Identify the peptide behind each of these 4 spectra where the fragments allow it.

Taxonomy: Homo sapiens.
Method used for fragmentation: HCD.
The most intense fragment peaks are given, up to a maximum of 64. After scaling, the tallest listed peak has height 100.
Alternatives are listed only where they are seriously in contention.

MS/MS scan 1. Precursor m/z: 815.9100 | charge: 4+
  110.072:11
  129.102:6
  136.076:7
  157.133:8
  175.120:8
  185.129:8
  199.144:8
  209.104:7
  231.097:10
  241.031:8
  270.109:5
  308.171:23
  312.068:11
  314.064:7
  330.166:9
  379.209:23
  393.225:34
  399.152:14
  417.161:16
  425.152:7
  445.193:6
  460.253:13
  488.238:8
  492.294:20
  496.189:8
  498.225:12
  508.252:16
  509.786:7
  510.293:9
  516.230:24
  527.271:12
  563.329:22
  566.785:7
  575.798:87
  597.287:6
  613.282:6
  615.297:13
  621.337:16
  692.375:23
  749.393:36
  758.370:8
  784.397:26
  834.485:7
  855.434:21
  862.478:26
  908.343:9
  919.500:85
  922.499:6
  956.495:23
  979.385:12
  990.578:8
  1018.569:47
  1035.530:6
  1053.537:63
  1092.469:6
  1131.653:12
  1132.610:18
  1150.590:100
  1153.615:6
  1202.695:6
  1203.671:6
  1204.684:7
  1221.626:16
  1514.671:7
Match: GELIGTLN(deam)AAKVPADTEVVC(cam)APPTAYIDFAR
P(correct): 45%
Alternative assignments: GELIGTLNAAKVPADTEVVC(cam)APPTAYIDFAR picked at isotope +1 - 45%
Deamidation and a 13C precursor both add about 1 Da.
Peak assignments (top candidate): 1150.59 y10; 575.80 y10^2+; 1053.54 y9; 393.23 y3; 784.40 y6; 855.43 y7; 1221.63 y11; 417.16 int. ADTE; 621.34 y5; 508.25 y4; 527.27 y9^2+; 330.17 int. TLN(deam); 175.12 y1; 136.08 Imm-Y; 1035.53 y9-H2O; 445.19 int. DTEV; 613.28 int. PADTEV

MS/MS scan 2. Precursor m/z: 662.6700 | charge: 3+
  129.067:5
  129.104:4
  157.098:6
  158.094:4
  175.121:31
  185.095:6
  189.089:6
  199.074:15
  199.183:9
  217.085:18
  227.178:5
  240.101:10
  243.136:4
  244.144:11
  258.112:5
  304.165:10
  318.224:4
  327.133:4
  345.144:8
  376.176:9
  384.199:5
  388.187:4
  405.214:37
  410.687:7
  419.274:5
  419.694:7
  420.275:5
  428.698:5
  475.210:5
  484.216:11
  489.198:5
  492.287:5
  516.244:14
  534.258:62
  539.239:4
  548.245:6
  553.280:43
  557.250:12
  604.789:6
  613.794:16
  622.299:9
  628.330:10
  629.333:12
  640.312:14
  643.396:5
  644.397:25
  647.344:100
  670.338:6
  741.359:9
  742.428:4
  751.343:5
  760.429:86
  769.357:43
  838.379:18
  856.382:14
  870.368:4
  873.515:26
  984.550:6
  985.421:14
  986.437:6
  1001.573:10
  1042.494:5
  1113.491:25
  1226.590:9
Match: RSPPDSESEQLLLETER
P(correct): 99%
Peak assignments: 647.34 y5; 760.43 y6; 534.26 y4; 553.28 b5; 769.36 b7; 405.21 y3; 175.12 y1; 873.52 y7; 1113.49 b10; 838.38 b8-H2O; 217.09 int. SE; 613.79 b11^2+; 199.07 int. SE-H2O; 856.38 b8; 516.24 y4-H2O; 640.31 b6; 557.25 b10^2+; 629.33 y5-H2O; 244.14 b2; 484.22 b9-H2O^2+; 304.17 y2; 1001.57 y8; 240.10 int. EQ-H2O; 199.18 int. LL-CO; 741.36 a7; 1226.59 b11; 376.18 b7-H2O^2+; 622.30 b6-H2O; 345.14 int. SEQ; 419.69 b8-H2O^2+; 670.34 b12^2+; 984.55 y8-NH3; 157.10 int. SP-CO; 548.25 b10-H2O^2+; 185.10 int. SP; 604.79 b11-H2O^2+; 189.09 int. SE-CO; 492.29 y8-H2O^2+; 751.34 b7-H2O; 428.70 b8^2+; 258.11 int. EQ; 227.18 int. LL; 388.19 y3-NH3; 243.14 int. LE; 158.09 y1-NH3; 327.13 int. SEQ-H2O

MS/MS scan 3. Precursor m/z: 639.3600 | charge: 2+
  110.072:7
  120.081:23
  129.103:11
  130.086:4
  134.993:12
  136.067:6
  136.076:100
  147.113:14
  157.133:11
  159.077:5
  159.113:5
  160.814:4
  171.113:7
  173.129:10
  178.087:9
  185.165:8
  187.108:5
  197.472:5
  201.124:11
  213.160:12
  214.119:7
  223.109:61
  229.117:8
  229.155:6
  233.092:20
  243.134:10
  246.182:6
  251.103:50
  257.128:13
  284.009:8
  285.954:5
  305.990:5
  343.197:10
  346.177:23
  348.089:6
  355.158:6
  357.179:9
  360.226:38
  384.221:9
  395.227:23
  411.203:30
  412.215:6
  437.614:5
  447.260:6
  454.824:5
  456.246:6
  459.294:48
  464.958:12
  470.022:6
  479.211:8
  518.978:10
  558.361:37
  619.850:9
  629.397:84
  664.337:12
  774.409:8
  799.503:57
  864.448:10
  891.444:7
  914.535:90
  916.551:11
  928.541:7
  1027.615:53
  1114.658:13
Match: YSLDGLAVVNVK
P(correct): 99%
Peak assignments: 136.08 Imm-Y; 914.54 y9; 629.40 y6; 223.11 a2; 799.50 y8; 1027.62 y10; 251.10 b2; 459.29 y4; 360.23 y3; 558.36 y5; 346.18 b3-H2O; 233.09 b2-H2O; 147.11 y1; 1114.66 y11; 129.10 y1-H2O; 201.12 int. SL; 343.20 y3-NH3; 173.13 int. SL-CO; 357.18 int. DGLA; 384.22 int. AVVN; 229.12 int. LD; 479.21 b4; 171.11 int. GL; 214.12 int. VN; 246.18 y2; 229.16 y2-NH3; 130.09 y1-NH3

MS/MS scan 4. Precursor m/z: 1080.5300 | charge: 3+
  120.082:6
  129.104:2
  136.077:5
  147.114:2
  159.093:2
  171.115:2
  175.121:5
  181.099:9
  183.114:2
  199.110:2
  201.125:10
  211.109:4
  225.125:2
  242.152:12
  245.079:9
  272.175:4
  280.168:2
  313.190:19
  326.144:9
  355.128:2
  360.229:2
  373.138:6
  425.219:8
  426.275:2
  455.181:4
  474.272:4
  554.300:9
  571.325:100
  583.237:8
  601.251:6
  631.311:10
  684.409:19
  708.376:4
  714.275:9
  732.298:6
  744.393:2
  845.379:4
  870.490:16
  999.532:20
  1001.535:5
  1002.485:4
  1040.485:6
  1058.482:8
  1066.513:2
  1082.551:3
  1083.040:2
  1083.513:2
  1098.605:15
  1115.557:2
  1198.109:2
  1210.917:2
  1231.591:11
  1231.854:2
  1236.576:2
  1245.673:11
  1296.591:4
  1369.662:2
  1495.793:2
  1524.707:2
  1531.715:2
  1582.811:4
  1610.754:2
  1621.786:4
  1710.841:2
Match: (carb)-KEVDEQMLAIQSKNSSYFVEWIPNNVK
P(correct): 85%
Alternative assignments: anything else - 15%
Peak assignments: 571.33 y5; 999.53 y8; 684.41 y6; 313.19 int. AIQ; 870.49 y7; 1098.61 y9; 242.15 int. IQ; 1245.67 y10; 245.08 int. DE; 554.30 y5-NH3; 425.22 int. PNNV; 373.14 int. DEQ; 120.08 Imm-F; 136.08 Imm-Y; 474.27 y4; 1582.81 y13; 426.28 int. LAIQ; 129.10 y1-H2O; 355.13 int. DEQ-H2O; 147.11 y1; 360.23 y3; 159.09 Imm-W